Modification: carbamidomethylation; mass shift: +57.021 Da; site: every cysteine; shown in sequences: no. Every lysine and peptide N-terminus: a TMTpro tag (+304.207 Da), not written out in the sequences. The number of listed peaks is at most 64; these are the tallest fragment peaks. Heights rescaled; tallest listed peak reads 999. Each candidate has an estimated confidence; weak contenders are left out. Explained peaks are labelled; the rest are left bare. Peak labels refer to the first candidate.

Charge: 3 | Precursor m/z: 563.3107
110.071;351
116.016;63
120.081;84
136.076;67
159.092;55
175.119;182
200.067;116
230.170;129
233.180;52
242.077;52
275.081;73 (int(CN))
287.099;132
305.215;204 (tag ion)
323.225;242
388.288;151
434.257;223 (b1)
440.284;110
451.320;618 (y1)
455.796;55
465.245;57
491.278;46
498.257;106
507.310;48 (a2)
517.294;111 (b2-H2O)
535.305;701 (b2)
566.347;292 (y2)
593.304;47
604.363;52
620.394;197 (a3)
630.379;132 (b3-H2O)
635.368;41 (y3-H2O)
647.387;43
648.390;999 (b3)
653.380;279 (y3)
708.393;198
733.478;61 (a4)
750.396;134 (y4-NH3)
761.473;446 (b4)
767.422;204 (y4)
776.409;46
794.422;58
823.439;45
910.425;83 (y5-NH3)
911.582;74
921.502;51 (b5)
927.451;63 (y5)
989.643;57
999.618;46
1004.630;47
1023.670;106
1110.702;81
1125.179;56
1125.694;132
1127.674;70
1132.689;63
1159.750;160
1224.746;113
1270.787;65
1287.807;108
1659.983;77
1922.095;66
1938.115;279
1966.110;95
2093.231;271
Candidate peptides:
  ETILCNSDK - confident
Formula: C59[13C]14H124N14[15N]4O24S
Backbone bonds with an ion: 8 of 8
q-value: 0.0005
Protein match: Calsyntenin-2 (Clstn2, Q8VDA1)
Organism: Rattus norvegicus
Observed mass: 1686.910 Da
Residues the ladder does not order: none

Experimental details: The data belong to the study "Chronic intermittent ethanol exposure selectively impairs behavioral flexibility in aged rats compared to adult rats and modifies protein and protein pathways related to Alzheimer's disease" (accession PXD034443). This one is from Rattus norvegicus. Recorded for this sample: material: hippocampus; time: young adult (8 weeks old at start); tmt mix: ethanol gavage and water gavage rats; fraction: 23. Protease used: trypsin. Instrument | Q Exactive HF.